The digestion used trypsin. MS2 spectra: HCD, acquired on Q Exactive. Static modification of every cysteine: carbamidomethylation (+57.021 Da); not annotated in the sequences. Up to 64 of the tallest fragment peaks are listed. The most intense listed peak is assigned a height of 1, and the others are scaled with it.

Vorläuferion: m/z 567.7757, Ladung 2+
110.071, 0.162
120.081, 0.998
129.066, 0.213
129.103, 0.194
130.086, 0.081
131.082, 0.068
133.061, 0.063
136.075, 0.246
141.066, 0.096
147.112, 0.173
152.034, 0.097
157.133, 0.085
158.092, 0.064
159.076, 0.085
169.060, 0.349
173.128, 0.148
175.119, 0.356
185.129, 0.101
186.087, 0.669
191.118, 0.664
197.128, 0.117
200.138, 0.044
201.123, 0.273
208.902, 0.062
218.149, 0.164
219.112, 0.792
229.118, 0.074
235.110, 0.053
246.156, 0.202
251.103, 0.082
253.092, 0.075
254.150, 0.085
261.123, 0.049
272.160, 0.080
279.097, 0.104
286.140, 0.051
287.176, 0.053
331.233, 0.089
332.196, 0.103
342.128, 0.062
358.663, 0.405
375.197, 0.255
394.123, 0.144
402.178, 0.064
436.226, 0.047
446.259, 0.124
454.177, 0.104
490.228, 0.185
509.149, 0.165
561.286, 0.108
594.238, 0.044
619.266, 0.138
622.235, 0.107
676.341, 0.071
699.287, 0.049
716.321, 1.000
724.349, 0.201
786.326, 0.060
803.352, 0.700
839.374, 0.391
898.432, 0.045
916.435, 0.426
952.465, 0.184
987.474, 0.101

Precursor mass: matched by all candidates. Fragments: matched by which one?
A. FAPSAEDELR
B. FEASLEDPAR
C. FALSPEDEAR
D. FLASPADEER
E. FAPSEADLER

Best fit: C
Matches among the b and y ions: 4 for A, 3 for B, 13 for C, 8 for D and 4 for E.

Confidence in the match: 99%
Matched peaks: 716.321 is y6, 120.081 is immonium F, 219.112 is b2, 803.352 is y7, 191.118 is a2, 916.435 is y8, 358.663 is y6²⁺, 175.119 is y1, 201.123 is int(LS), 375.197 is y3, 246.156 is y2, 490.228 is y4, 173.128 is int(LS-CO), 619.266 is y5, 332.196 is b3, 987.474 is y9, 185.129 is int(AL), 157.133 is int(AL-CO), 254.150 is int(ALS-H2O), 272.160 is int(ALS), 158.092 is y1-NH3, 402.178 is y7²⁺, 342.128 is int(PED), 786.326 is y7-NH3, 699.287 is y6-NH3, 898.432 is y8-H2O